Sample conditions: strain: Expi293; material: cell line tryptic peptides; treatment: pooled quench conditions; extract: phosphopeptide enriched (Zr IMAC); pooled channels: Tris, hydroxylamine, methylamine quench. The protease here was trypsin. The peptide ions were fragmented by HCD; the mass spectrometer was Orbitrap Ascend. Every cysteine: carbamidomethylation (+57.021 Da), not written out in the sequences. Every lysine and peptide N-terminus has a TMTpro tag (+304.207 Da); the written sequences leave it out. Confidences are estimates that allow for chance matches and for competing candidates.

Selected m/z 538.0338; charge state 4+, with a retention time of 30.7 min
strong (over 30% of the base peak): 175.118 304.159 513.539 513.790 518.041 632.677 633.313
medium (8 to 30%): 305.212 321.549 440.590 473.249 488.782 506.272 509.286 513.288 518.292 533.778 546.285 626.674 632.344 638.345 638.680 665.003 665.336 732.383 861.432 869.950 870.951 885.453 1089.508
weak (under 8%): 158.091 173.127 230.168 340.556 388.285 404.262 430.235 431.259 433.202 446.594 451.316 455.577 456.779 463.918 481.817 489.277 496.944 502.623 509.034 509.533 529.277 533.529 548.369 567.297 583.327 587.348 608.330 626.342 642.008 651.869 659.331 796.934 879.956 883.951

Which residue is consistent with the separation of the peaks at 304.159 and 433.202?
That is a gap of 129.043, so it matches glutamate (E) (residue mass 129.043).

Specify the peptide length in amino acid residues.
A total of 13 residues.

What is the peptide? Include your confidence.
RKS(+79.97)GGNEVSIEER
Assignment confidence: very strong

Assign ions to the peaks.
513.539 (precursor-H3PO4++++); 513.790 (precursor-H3PO4++++ isotope); 304.159 (y(2)); 175.118 (y(1)); 633.313 (y(5)); 732.383 (y(6)); 861.432 (y(7)); 533.778 (precursor-NH3++++); 473.249 (b(7)+++); 1089.508 (y(10)); 305.212 (tag ion); 546.285 (y(4)); 506.272 (b(8)+++); 533.529 (precursor-H2O++++); 433.202 (y(3)); 158.091 (y(1)-NH3); 430.235 (b(6)+++); 481.817 (b(3)-H3PO4++)

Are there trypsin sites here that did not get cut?
Yes; the enzyme missed 2, after R1 and K2.

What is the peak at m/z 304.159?
You are looking at y(2) at m/z 304.159, which corresponds to the last 2 residues (ER), charge 1+.